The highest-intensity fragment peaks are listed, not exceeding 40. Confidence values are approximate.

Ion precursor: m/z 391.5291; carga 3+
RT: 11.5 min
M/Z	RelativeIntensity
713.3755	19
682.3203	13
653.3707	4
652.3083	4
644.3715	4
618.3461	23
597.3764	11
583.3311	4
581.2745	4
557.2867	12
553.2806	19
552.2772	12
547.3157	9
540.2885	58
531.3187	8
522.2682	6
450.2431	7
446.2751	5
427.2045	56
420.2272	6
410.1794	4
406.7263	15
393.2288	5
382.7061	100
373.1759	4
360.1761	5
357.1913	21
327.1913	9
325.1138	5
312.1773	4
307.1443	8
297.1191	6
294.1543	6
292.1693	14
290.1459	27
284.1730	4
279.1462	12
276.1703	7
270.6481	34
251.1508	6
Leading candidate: EGSSVGVHIC(+57.02)K
Estimated probability: 0.99
Alternative assignments: none close
Mods: carbamidomethylation on C10 | Error: -0.1 ppm | Explained intensity: 18% | Bond coverage: 7 of 10 | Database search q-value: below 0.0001 | Protein's organism: Myxococcus xanthus | Residues the ladder does not order: G2-S3, G6-V7, C10-K11
Annotation:
y4^2 279.1462
y2 307.1443
y6^2 357.1913
y7^2 406.7263
y3 420.2272
y8^2 450.2431
y10^2 522.2682
y4 557.2867
y6 713.3755

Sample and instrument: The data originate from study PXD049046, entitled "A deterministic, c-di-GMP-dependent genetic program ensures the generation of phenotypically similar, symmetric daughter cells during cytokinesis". The sample was prepared from Myxococcus xanthus. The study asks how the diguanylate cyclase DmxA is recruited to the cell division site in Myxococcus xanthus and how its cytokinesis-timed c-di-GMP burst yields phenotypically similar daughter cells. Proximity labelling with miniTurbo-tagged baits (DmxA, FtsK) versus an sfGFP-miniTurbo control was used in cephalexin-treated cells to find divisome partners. Recorded for this sample: material: cells; treatment: biotin 100 µM and cephalexin 35 µg/ml; time: 4 h; medium: 1% CTT liquid medium; extract: streptavidin enrichment of biotinylated proteins, on-bead tryptic digest. Protein digestion was performed with trypsin. Recorded with HCD fragmentation (instrument: Orbitrap Exploris 480).